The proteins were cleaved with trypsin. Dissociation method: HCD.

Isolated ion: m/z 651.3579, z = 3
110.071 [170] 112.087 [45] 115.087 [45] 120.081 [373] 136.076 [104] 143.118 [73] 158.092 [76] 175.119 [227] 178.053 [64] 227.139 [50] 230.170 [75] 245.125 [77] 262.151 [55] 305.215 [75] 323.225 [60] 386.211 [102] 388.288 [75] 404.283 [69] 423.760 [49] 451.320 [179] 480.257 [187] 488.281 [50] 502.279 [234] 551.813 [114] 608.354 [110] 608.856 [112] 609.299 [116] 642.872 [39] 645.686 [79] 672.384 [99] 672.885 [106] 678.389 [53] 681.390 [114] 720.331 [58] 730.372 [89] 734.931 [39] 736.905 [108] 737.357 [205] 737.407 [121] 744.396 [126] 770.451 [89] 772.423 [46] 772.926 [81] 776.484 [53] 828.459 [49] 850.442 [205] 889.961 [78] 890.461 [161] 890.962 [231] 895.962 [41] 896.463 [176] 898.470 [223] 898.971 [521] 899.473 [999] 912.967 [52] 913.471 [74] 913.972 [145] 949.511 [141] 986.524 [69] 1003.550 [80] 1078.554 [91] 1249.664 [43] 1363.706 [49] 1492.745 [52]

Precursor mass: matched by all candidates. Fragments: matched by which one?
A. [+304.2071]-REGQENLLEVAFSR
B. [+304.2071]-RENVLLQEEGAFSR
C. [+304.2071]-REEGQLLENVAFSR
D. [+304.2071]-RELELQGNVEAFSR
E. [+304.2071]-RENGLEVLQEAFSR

Answer: E
Compare the matched b and y ions: 5 for A, 5 for B, 5 for C, 7 for D and 15 for E.

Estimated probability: 0.99
Peak assignments: {"immonium F": 120.081, "b6++": 502.279, "y1": 175.119, "y6": 737.357, "y7": 850.442, "y4": 480.257, "y8": 949.511, "b4-NH3": 744.396, "b10++ 13C": 737.407, "y5": 609.299, "b7++": 551.813, "b8++ 13C": 608.856, "b8++": 608.354, "b10++": 736.905, "b9++ 13C": 672.885, "b9++": 672.384, "y9": 1078.554, "b11++ 13C": 772.926, "b6": 1003.550, "parent-NH3+++": 645.686, "y2-NH3": 245.125, "y1-NH3": 158.092, "cleaved tag": 305.215, "b6-NH3": 986.524, "y6-NH3": 720.331, "y2": 262.151, "b11++": 772.423, "immonium R-NH3": 112.087}